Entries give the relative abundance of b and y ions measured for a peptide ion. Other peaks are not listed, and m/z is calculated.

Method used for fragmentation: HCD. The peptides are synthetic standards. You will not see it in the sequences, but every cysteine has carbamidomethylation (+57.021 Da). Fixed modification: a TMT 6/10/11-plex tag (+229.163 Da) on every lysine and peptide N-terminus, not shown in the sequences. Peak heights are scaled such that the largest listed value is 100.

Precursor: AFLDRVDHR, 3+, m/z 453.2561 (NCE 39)
175.12;54% <y1> / 301.21;14% <b1> / 312.18;100% <y2> /
341.69;7% <y5^2+> / 416.75;18% <b5^2+> / 427.20;4% <y3> /
448.28;23% <b2> / 523.80;76% <b7^2+> / 526.27;4% <y4> /
561.36;9% <b3> / 592.32;5% <b8^2+> / 676.39;15% <b4>

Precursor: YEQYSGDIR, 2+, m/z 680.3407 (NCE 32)
175.12;9% <y1> / 288.20;100% <y2> / 393.23;5% <b1> /
522.28;7% <b2> / 650.33;7% <b3> / 710.35;1% <y6> /
813.40;5% <b4> / 838.41;3% <y7> / 900.43;3% <b5> /
957.45;2% <b6> / 967.45;3% <y8> / 1072.48;64% <b7> /
1185.56;2% <b8>

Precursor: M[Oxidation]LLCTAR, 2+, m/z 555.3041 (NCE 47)
175.12;100% <y1> / 246.16;16% <y2> / 347.20;9% <y3> /
377.21;8% <b1> / 490.29;9% <b2> / 507.23;11% <y4> /
603.37;8% <b3> / 620.32;12% <y5> / 733.40;14% <y6>